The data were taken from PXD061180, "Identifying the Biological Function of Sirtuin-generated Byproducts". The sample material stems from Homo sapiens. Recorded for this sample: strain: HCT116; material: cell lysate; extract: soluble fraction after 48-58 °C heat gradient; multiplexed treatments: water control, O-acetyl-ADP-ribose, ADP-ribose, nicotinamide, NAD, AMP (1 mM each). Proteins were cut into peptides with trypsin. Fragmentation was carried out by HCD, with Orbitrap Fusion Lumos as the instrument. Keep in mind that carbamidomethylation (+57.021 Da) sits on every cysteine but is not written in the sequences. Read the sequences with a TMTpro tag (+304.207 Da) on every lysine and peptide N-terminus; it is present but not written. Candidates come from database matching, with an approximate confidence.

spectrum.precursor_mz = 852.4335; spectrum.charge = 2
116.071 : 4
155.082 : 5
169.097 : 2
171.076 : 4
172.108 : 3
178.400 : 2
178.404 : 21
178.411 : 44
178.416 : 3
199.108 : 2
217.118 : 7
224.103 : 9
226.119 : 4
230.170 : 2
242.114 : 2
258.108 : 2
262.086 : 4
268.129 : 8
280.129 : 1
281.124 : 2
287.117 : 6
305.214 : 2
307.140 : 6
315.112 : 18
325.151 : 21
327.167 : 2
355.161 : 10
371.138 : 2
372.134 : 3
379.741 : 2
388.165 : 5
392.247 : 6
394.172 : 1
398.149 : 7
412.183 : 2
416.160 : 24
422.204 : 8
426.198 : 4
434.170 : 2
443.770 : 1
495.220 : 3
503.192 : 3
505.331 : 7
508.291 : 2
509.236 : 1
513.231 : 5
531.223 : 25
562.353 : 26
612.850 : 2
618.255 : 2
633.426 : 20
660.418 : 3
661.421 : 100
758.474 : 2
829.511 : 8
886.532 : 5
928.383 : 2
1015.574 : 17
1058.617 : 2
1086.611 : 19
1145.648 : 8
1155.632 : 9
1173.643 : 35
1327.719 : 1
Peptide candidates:
#1 SLGVPAGEASPGCTP, near certain
Modified residues: only the fixed ones | Molecular formula: C66[13C]7H119N17[15N]2O25S | Calculated mass: 1702.8521 Da | Share of listed intensity explained: 70% | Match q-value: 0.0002 | Protein's organism: Homo sapiens | Neutral mass: 1702.852 Da
Labelled peaks: 116.071 is y(1), 155.082 is int PG, 169.097 is int PA, 199.108 is y(2)-H2O, 217.118 is y(2), 224.103 is int SPG-H2O, 226.119 is int PAG, 242.114 is int SPG, 258.108 is int AGE, 262.086 is int CT, 305.214 is cleaved tag, 315.112 is int PGC, 355.161 is int PAGE, 392.247 is b(1), 416.160 is y(4)-H2O, 426.198 is int PAGEA, 434.170 is y(4), 505.331 is b(2), 513.231 is int PAGEAS, 531.223 is y(5), 562.353 is b(3), 618.255 is y(6), 633.426 is a(4), 661.421 is b(4), 758.474 is b(5), 829.511 is b(6), 886.532 is b(7), 928.383 is y(10)-H2O, 1015.574 is b(8), 1058.617 is a(9), 1086.611 is b(9), 1145.648 is a(10), 1155.632 is b(10)-H2O, 1173.643 is b(10), 1327.719 is b(12)